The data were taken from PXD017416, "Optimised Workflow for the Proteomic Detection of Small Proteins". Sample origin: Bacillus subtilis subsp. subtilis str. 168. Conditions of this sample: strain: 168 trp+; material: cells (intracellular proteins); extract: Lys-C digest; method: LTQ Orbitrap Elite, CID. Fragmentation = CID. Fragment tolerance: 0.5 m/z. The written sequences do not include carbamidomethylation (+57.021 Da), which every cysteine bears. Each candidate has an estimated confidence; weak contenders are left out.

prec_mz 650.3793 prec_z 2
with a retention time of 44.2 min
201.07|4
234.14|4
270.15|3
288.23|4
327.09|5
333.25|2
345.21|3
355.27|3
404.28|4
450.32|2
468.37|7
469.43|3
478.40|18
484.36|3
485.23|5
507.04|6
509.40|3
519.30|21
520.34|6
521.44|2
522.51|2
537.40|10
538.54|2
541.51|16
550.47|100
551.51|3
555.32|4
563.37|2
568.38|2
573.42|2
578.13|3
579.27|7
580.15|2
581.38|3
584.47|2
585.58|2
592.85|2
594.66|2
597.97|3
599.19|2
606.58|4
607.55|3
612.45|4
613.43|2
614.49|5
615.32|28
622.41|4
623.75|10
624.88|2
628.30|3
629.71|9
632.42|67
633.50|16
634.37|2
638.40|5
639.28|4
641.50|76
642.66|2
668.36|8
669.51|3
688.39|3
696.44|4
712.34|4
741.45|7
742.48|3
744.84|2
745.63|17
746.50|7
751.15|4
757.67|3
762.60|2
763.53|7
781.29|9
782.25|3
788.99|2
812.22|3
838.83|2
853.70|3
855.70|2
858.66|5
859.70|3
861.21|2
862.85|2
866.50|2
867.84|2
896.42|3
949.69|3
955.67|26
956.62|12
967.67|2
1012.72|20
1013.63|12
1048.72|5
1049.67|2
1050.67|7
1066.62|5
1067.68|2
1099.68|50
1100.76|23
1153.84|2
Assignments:
* 201.07 = b2
* 234.14 = y2
* 270.15 = b3-H2O
* 288.23 = b3
* 333.25 = y3
* 345.21 = b4
* 404.28 = y4
* 478.40 = y9^2
* 519.30 = y5
* 520.34 = y5 M+1
* 537.40 = b6-H2O
* 538.54 = b6-H2O M+1
* 541.51 = y11-H2O^2
* 550.47 = y11^2
* 555.32 = b6
* 614.49 = y6-H2O
* 615.32 = y6-NH3
* 632.42 = y6
* 633.50 = y6 M+1
* 641.50 = prec-H2O^2
* 668.36 = b7
* 669.51 = b7 M+1
* 745.63 = y7
* 746.50 = y7 M+1
* 763.53 = b8-H2O
* 781.29 = b8
* 782.25 = b8 M+1
* 858.66 = y8
* 859.70 = y8 M+1
* 896.42 = b9
* 949.69 = b10-H2O
* 955.67 = y9
* 956.62 = y9 M+1
* 1012.72 = y10
* 1013.63 = y10 M+1
* 1048.72 = b11-H2O
* 1049.67 = b11-H2O M+1
* 1066.62 = b11
* 1067.68 = b11 M+1
* 1099.68 = y11
* 1100.76 = y11 M+1
Possible sequences: {"SLSGPLILDAVSK": 0.99}
Mods: none
Molecular formula: C58H102N14O19
Precursor mass error: -0.4 ppm
Bonds covered: 10 of 12
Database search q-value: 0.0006
Protein match: Probable L-serine dehydratase, alpha chain (sdaAA, O34607)
Order taken from the database: S1-L2, S12-K13